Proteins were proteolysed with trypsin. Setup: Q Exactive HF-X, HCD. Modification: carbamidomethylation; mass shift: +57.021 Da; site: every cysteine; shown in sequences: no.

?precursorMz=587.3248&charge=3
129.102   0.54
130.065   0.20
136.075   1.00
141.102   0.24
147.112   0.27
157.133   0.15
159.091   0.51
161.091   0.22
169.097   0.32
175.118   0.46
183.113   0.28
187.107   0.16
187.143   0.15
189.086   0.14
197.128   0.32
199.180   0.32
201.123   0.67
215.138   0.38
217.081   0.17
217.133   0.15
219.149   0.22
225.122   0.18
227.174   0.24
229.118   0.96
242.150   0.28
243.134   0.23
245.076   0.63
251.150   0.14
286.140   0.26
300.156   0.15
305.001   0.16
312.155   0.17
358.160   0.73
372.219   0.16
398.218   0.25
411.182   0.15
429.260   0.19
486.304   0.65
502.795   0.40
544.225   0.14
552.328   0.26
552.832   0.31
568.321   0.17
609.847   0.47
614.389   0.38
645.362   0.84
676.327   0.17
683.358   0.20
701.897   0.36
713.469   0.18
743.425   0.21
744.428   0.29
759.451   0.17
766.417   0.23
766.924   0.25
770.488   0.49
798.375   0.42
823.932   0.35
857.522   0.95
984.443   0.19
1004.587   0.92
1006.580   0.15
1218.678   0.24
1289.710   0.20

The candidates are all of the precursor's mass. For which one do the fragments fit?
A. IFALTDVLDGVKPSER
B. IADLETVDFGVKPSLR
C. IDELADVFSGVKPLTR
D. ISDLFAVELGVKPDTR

(C)
Matches (b and y ions) = 2 for A, 5 for B, 19 for C and 3 for D.

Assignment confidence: very strong, 99%
Marked peaks: 175.118: y1, 486.304: y4, 614.389: y5, 713.469: y6, 770.488: y7, 857.522: y8, 429.260: y8++, 1004.587: y9, 502.795: y9++, 552.328: y10++, 1218.678: y11, 609.847: y11++, 1289.710: y12, 645.362: y12++, 701.897: y13++, 766.417: y14++, 823.932: y15++, 229.118: b2, 358.160: b3, 372.219: y3-NH3, 201.123: a2, 187.143: int(LT-CO), 197.128: int(LT-H2O), 215.138: int(LT), 217.081: int(DE-CO), 225.122: int(EL-H2O), 243.134: int(EL), 245.076: int(DE), 286.140: int(ADV), 300.156: int(LAD), 552.832: y10++ iso1, 766.924: y14++ iso1